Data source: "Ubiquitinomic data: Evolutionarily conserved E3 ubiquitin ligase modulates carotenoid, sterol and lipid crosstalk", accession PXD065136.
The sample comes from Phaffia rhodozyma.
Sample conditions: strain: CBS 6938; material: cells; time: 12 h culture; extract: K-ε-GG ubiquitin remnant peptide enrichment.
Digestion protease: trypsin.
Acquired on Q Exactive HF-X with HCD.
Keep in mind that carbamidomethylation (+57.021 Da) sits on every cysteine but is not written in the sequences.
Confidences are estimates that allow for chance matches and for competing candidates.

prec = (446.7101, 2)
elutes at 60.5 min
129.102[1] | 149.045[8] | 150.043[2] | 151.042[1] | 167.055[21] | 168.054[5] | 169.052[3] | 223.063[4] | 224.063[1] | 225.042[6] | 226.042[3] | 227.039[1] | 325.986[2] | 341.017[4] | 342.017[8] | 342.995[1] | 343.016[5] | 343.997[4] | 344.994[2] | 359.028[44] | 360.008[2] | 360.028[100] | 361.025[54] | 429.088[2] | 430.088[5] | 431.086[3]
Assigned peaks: 129.102 -> a_2
Top candidate: GVWWGCK
Reliability: 0.60
Alternative assignments: another sequence or form 0.40